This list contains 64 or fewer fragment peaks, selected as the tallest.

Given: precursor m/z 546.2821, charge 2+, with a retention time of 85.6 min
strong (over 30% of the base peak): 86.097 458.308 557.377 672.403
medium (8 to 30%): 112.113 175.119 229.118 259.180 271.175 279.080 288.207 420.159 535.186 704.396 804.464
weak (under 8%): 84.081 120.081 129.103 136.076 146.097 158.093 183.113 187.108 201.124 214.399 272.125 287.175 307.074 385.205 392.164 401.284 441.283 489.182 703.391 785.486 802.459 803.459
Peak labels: 175.119 is y1, 401.284 is y3, 458.308 is y4, 557.377 is y5, 672.403 is y6, 785.486 is y7, 307.074 is b2, 420.159 is b3, 535.186 is b4, 158.093 is y1-NH3, 271.175 is y2-NH3, 441.283 is y4-NH3, 279.080 is a2, 392.164 is a3, 201.124 is int. LD-CO, 229.118 is int. LD, 272.125 is int. DVG, 385.205 is int. LDVG, 86.097 is Imm-L/I, 136.076 is Imm-Y
Best hit: C(+39.99)YLDVGLIR (favoured, 75%)

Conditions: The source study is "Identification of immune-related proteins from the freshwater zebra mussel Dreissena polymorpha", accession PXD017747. This sample is of Dreissena polymorpha origin. Proteolytic enzyme: trypsin. Which instrument? Q Exactive HF.